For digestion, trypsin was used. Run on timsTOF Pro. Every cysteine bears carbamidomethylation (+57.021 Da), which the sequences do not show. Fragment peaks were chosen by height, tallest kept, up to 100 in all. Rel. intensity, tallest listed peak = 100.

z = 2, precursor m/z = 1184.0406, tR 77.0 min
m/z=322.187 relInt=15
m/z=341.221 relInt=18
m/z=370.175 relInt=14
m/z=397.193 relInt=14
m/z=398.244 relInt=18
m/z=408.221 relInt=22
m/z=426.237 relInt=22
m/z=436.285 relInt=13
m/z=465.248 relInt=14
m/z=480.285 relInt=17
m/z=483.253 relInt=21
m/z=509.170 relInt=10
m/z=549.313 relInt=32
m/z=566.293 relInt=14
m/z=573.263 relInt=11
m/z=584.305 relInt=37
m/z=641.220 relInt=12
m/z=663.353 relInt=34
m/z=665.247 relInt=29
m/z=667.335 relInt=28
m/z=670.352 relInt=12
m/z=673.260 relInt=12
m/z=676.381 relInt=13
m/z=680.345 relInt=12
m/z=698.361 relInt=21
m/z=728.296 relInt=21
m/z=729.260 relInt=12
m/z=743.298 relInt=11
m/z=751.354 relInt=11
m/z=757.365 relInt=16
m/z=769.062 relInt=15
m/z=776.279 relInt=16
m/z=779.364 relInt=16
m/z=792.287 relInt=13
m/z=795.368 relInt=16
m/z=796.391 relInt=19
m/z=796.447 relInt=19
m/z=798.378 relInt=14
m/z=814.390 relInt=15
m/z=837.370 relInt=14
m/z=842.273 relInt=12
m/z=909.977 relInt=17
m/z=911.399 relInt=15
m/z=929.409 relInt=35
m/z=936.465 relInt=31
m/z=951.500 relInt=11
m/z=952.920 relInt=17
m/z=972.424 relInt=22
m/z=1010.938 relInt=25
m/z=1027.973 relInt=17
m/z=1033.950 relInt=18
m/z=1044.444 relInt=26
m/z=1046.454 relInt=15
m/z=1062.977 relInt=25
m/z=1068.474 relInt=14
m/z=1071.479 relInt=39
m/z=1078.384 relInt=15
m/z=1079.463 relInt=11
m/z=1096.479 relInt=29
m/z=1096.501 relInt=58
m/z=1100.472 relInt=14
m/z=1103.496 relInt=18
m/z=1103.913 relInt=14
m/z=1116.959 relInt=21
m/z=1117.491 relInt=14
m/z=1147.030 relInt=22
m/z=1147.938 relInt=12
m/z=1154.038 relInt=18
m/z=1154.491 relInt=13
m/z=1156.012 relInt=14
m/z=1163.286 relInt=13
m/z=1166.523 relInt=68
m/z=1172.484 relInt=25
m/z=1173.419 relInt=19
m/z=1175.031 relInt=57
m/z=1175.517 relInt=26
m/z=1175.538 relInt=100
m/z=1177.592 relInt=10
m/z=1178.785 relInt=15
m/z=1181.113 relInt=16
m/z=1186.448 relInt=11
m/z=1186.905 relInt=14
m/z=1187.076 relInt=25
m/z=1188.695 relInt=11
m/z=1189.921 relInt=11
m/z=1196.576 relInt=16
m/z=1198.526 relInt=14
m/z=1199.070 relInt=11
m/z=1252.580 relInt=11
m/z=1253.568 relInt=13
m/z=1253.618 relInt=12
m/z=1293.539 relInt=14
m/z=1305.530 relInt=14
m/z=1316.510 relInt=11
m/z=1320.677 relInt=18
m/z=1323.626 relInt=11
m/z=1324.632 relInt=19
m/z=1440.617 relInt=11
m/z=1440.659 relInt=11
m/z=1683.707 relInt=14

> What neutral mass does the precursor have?
That works out to 2366.067 Da: (m/z − 1.00728) × 2.

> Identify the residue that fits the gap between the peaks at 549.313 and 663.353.
A gap of 114.040 fits asparagine (N), residue mass 114.043.

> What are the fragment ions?
y2 +FR	322.19
y4 +NL	549.31
y5 +N	663.35
y7 +SW	936.47
y8 +C	1096.50
y10 +GV	1252.58
y11 +A	1323.63
y18^2+	1027.97
y19^2+ +S	1071.48
b5	426.24
b6 +G	483.25
b7 +T	584.31
b9 +TE	814.39
b10 +D	929.41
b11 +D	1044.44
b13 +AG	1172.48
y8-17	1079.46
y19-17^2+	1062.98
y21-17^2+	1147.03
b5-18	408.22
b6-18	465.25
b7-18	566.29
b8-18	667.34
b9-18	796.39
b10-18	911.40
b13-18	1154.49
b14-18	1253.57
precursor-18^2+	1175.03
precursor-17^2+	1175.52
precursor-18^2+ iso1	1175.54

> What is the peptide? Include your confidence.
GPASLGTTEDDAGVCSWNNLFR [secure]